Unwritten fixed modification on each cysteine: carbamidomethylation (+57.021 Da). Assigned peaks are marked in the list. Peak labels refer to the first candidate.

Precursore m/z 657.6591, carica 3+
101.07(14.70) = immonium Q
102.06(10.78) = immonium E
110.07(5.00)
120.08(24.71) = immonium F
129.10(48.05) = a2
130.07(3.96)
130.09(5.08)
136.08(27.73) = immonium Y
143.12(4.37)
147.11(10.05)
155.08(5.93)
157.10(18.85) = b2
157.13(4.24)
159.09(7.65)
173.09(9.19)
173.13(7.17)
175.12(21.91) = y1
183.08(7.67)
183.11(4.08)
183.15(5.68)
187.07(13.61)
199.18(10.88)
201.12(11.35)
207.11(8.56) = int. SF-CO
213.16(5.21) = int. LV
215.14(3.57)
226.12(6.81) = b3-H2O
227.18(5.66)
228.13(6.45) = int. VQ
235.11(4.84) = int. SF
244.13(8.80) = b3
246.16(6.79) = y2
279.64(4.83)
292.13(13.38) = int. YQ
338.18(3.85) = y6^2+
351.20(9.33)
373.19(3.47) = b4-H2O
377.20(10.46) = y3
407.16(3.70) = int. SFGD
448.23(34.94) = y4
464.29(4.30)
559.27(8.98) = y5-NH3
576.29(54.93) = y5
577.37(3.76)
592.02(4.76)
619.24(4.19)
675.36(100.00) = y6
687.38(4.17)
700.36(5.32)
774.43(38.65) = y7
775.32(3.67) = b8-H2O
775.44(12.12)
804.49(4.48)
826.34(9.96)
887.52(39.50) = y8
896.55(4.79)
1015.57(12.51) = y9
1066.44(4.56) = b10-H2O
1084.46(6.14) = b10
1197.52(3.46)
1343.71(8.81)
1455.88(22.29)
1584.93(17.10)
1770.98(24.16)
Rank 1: GVSFGDTEYQLVVQAMAR
Reliability: 99%
Other contenders: none
Formula: C86H135N23O28S
Intensity explained: 67%
Precursor neutral mass: 1969.955 Da
Order not fixed by the main ion series: G1-V2, F4-Y9

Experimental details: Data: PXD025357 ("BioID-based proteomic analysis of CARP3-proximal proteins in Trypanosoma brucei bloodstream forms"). Derived from Trypanosoma brucei. Recorded for this sample: material: cells; time: bloodstream form. Proteins were subjected to digestion with trypsin. Source instrument: Q Exactive. These are deconvoluted peaks, so an ion of higher charge, the precursor included, can appear at its 1+ m/z.